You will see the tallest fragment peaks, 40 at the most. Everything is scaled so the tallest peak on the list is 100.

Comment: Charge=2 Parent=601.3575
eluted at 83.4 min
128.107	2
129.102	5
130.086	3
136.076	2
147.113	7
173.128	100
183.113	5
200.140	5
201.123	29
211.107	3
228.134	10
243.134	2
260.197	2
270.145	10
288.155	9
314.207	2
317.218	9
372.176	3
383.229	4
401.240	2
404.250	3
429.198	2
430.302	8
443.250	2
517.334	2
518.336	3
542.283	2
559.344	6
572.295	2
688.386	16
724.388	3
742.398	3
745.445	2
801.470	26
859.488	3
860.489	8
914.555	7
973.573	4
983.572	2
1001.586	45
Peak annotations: 147.113 y1, 260.197 y2, 317.218 y3, 430.302 y4, 559.344 y5, 688.386 y6, 801.470 y7, 914.555 y8, 1001.586 y9, 201.123 b2, 288.155 b3, 401.240 b4, 129.102 y1-18, 130.086 y1-17, 983.572 y9-18, 183.113 b2-18, 270.145 b3-18, 383.229 b4-18, 173.128 a2, 243.134 internal LE, 314.207 internal ISL, 372.176 internal LEE, 429.198 internal EELG, 443.250 internal SLLE
Ranking:
1. SISLLEELGIK - 99%
Modified residues: none; Molecular formula: C54H96N12O18; Calculated mass: 1200.6966 Da; Error: +3.2 ppm; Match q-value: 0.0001; Source protein: Rap/Ran GTPase-activating protein, putative (EHI_155710, C4LWC0); Organism: Entamoeba histolytica; Order not shown by the fragments: S1-I2

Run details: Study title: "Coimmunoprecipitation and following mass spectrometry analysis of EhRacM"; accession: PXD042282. Organism(s): Entamoeba histolytica HM-1:IMSS. Recorded for this sample: strain: HM-1:IMSS; material: trophozoites; genotype: HA-EhRacM overexpression; treatment: DSP crosslinking; medium: BIS medium; extract: anti-HA co-immunoprecipitation eluate. Digestion enzyme: trypsin. Mass spectrometer used: Orbitrap Fusion Lumos.